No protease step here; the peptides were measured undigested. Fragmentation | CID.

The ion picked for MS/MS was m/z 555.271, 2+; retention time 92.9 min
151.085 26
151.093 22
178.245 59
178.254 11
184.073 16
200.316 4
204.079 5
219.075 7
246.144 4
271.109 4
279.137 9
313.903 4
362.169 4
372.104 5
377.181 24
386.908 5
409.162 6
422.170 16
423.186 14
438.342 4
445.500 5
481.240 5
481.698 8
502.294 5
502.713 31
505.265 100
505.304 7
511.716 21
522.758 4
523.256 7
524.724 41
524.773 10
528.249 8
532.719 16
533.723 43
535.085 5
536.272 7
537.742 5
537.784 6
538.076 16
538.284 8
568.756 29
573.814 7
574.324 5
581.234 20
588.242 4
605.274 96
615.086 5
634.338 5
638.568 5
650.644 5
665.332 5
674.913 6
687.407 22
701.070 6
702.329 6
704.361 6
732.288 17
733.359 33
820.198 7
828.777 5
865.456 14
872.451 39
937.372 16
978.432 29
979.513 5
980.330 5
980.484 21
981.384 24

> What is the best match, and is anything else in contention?
VYNPMPFEL
Match probability: 0.98

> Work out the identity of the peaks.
{"505.265": "y4", "733.359": "y6", "377.181": "b3", "605.274": "b5", "702.329": "b6", "978.432": "b8", "588.242": "b5-17"}
Likely also present: LYPSIIQEF/2 at m/z 555.30, with y3 423.186, y4 536.272, b5 574.324, b6 687.407